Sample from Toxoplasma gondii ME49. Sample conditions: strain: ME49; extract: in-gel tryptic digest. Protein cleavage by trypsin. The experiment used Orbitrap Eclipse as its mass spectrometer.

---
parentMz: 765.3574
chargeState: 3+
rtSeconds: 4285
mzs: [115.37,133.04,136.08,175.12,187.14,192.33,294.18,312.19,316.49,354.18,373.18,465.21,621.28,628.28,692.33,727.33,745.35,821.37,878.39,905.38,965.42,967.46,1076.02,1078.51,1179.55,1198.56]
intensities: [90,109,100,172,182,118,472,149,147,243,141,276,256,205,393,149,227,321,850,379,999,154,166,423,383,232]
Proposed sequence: EPAGQYVC[Carbamidomethyl]PLTLSGEASETER
Confidence: 99%
Mods: carbamidomethylation on C8; Chemical formula: C96H152N26O37S; Matched intensity: 86%; Cleavages seen: 10 of 20; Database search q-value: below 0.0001; From protein: Membrane protein, putative (TGME49_310000, A0A125YM56); Measured neutral mass: 2293.050 Da; Residues whose order the peaks leave open: E1-V7, P9-L10, S17-E20
Ion assignments:
m/z 175.12: y1
m/z 621.28: y5
m/z 692.33: y6
m/z 821.37: y7
m/z 878.39: y8
m/z 965.42: y9
m/z 1078.51: y10
m/z 1179.55: y11
m/z 745.35: b7
m/z 905.38: b8
m/z 465.21: b5-18
m/z 628.28: b6-18
m/z 727.33: b7-18
m/z 1198.56: b11-18
m/z 294.18: int. PLT-18
m/z 312.19: int. PLT
m/z 354.18: int. PAGQ
m/z 133.04: imm(C(cam))
m/z 136.08: imm(Y)